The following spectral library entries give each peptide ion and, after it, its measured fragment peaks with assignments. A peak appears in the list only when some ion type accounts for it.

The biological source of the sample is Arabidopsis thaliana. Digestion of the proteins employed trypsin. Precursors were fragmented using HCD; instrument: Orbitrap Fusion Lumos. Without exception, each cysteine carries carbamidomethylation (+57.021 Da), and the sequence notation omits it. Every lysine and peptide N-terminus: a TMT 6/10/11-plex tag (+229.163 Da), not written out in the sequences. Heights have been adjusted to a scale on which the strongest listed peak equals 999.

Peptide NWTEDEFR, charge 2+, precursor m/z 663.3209
112.087=47 "imm. R-17"
120.081=176 "imm. F"
158.092=167 "y1-17"
175.119=457 "y1"
230.170=565 "intact tag"
245.077=73 "int. ED"
305.161=188 "y2-17"
316.218=85 "a1"
322.188=786 "y2"
344.214=347 "b1"
433.220=42 "y3-18"
451.231=676 "y3"
502.297=105 "a2"
530.294=184 "b2"
566.259=145 "y4"
631.345=317 "b3"
654.315=107 "p-18^2"
654.811=185 "p-17^2"
695.297=60 "y5"
732.390=71 "a4"
760.383=222 "b4"
796.349=160 "y6"
858.383=71 "b5-17"
875.411=999 "b5"
976.462=140 "a6"
982.428=214 "y7"
1004.454=675 "b6"
Confidence in the match: 0.99

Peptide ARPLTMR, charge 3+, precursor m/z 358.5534
112.087=86 "imm. R-17"
157.109=28 "y1-18"
158.093=104 "y1-17"
175.119=593 "y1"
229.158=76 "b2^2"
230.170=999 "intact tag"
273.213=59 "a1"
289.133=52 "y2-17"
301.208=112 "b1"
306.159=69 "y2"
309.176=33 "y5^2"
312.192=32 "int. PLT"
334.227=27 "b4^2"
384.751=32 "b5^2"
407.208=191 "y3"
440.282=316 "b2-17"
520.292=94 "y4"
617.344=206 "y5"
Confidence in the match: 0.99